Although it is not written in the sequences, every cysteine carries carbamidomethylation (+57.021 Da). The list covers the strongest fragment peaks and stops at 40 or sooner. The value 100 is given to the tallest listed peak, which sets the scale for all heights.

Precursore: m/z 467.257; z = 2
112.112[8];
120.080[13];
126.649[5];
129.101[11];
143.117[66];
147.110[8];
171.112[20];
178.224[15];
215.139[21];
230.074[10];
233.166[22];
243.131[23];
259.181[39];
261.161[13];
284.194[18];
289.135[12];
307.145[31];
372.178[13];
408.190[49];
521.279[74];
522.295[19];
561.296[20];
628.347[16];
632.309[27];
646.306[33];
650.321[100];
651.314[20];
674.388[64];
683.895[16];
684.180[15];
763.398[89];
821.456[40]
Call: GLLELTCK
Match probability: 0.99
PTMs: only the fixed ones; Elemental formula: C40H72N10O13S; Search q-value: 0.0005; Taxon: Drosophila melanogaster
Fragment ions: 650.32 (y5); 763.40 (y6); 521.28 (y4); 143.12 (a2); 408.19 (y3); 307.15 (y2); 632.31 (y5-H2O); 243.13 (LE internal); 215.14 (LT internal); 171.11 (b2); 284.19 (b3); 129.10 (y1-H2O); 147.11 (y1)

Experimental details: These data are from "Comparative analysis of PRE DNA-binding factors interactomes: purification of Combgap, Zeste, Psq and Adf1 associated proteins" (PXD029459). The biological source of the sample is Drosophila melanogaster. Recorded for this sample: strain: S2 cells; material: nuclear extract; extract: immunoprecipitation eluate. Enzyme: trypsin. The instrument used was Orbitrap Fusion Lumos.